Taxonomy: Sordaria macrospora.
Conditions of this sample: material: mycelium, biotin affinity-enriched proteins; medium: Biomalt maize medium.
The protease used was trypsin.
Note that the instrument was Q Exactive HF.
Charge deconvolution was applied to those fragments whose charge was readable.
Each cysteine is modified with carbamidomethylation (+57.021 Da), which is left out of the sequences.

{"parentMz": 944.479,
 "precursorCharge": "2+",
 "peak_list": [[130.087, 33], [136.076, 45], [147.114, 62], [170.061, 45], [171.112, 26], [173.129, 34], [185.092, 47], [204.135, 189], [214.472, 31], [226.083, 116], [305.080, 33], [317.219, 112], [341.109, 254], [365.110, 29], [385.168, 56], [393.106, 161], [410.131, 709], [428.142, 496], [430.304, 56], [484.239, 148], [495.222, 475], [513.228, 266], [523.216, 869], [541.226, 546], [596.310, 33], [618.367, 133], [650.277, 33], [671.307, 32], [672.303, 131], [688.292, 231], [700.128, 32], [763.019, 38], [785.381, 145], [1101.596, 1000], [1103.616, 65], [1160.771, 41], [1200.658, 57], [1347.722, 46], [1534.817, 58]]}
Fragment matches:
147.114	y1+
204.135	y2+
317.219	y3+
430.304	y4+
618.367	y6+
1101.596	y11+
1200.658	y12+
1347.722	y13+
226.083	b2+
341.109	b3+
428.142	b4+
541.226	b5+
688.292	b6+
130.087	y1-NH3+
410.131	b4-H2O+
523.216	b5-H2O+
513.228	a5+
171.112	int. AV
185.092	int. PS
484.239	int. PSEAV
Proposed peptide: (-17.03)-QNDSIFVPSEAVGMIIGK, 99%
Formula: C84H134N20O27S; From protein: K Homology domain-containing protein (SMACR_08717, A0A8S8ZKR0); Residues: 420-437; Species: Sordaria macrospora; Measured neutral mass: 1886.943 Da; Residues the ladder does not order: Q1-N2, P8-V12, G13-M14